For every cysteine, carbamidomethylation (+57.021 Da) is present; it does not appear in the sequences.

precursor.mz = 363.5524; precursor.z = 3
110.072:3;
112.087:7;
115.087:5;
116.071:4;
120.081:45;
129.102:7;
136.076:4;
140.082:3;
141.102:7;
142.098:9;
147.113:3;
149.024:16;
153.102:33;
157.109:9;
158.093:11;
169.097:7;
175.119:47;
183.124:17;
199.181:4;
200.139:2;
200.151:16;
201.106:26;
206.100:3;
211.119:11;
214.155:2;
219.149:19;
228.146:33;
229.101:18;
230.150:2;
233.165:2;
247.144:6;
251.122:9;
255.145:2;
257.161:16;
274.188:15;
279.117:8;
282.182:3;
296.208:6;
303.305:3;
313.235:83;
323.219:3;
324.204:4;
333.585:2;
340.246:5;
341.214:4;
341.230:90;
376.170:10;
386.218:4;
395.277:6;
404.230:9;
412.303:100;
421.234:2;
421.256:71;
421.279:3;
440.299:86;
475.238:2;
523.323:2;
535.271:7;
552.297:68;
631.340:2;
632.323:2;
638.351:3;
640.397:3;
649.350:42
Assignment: RALVPMFVR [0.99]
Modifications: none
Calculated mass: 1087.6325 Da
Share of listed intensity explained: 83%
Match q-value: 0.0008
Protein match: NADPH--cytochrome P450 reductase (Por, P37040)
Protein positions: 506-514
Taxon: Mus musculus
Neutral mass: 1087.635 Da
Order taken from the database: R1-A2
Peak annotations: 412.303 a4; 341.230 b3; 440.299 b4; 313.235 a3; 421.256 y3; 552.297 y4; 175.119 y1; 120.081 imm. F; 649.350 y5; 228.146 b2; 201.106 internal PM-CO; 219.149 internal FV-CO; 229.101 internal PM; 257.161 y2-NH3; 200.151 a2; 274.188 y2; 158.093 y1-NH3; 211.119 b2-NH3; 376.170 internal PMF; 157.109 y1-H2O; 404.230 y3-NH3; 251.122 internal MF-CO; 279.117 internal MF; 112.087 imm. R-NH3; 535.271 y4-NH3; 247.144 internal FV; 324.204 b3-NH3; 323.219 b3-H2O; 632.323 y5-NH3; 475.238 internal VPMF

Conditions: Sample: Mus musculus. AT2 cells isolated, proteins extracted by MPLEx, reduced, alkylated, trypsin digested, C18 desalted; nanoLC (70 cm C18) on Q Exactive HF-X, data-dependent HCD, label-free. The sample: strain: C57BL/6J; material: isolated lung alveolar type 2 cells; genotype: Sftpc I73T knock-in with Emc3 deletion in AT2 cells (I73T/CreERT;Emc3 flox/flox). Enzyme: trypsin. Tandem mass spectra were obtained by HCD.